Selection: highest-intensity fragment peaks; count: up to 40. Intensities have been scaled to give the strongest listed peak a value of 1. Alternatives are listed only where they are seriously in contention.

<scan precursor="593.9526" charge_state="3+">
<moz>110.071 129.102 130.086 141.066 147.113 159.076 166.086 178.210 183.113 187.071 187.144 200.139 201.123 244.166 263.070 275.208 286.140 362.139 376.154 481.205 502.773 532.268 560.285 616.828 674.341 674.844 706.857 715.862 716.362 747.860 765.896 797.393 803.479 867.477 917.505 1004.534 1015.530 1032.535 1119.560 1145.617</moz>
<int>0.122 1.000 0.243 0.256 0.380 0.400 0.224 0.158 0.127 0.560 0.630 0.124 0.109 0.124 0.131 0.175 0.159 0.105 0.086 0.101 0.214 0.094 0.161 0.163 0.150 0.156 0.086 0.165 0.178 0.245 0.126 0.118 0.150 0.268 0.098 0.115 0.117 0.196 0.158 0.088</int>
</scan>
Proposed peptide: GEVM(+15.99)DLN(+0.98)HGQM(+15.99)FLKK, 0.99
Modifications: oxidation on M4, deamidation on N7 and oxidation on M11; Calculated mass: 1778.8331 Da; Precursor neutral mass: 1778.836 Da; Residues the ladder does not order: G1-E2, G9-L13
Assigned peaks: imm. H = 110.071; y1-H2O = 129.102; y1-NH3 = 130.086; y1 = 147.113; a2 = 159.076; b2 = 187.071; internal-M(+15.99)D = 263.070; y2 = 275.208; b3 = 286.140; internal-VM(+15.99)D = 362.139; internal-EVM(+15.99) = 376.154; internal-DLN(+0.98)H = 481.205; y8^2 = 502.773; y9^2 = 560.285; y10^2 = 616.828; y11^2 = 674.341; y11^2+i = 674.844; y12-CH4SO^2 = 715.862; y12-CH4SO^2+i = 716.362; y12^2 = 747.860; y13^2 = 797.393; y7-CH4SO = 803.479; y7 = 867.477; y8 = 1004.534; y9 = 1119.560

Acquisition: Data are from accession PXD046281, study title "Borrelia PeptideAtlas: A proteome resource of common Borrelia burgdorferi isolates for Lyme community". Organism(s): Borreliella burgdorferi. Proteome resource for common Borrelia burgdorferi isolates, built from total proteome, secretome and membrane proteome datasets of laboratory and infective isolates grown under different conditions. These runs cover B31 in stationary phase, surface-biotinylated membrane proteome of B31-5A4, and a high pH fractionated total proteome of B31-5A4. The sample: run type: fraction series; strain: B31-5A4; extract: total proteome, high pH reversed-phase fractionation; fraction: fraction 3.